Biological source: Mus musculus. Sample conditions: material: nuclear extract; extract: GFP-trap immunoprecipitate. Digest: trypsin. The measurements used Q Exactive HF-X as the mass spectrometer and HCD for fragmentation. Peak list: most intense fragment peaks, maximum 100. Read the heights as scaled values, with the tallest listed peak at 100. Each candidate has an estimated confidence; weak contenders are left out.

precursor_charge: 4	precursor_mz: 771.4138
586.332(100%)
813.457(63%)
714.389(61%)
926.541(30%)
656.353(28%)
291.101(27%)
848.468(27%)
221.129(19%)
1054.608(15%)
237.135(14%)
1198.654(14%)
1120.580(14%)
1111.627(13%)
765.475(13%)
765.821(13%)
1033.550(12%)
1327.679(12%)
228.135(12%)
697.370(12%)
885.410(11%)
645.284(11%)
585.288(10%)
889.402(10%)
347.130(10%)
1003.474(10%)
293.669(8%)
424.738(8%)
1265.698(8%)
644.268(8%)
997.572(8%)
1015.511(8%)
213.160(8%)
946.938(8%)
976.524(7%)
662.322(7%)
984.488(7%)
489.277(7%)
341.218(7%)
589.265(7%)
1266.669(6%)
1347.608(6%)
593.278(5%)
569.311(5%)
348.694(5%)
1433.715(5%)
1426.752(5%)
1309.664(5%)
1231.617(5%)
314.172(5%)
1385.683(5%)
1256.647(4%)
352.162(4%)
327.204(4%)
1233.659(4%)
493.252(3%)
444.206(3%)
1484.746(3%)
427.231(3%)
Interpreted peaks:
- y7, 848.468
- y7++, 424.738
- y9, 976.524
- y10, 1033.550
- y11, 1120.580
- y12, 1233.659
- b3, 314.172
- b6, 585.288
Candidate peptides:
* LAEAEAPATDGVRLVEVQLSGGAPWGFTLK (0.60)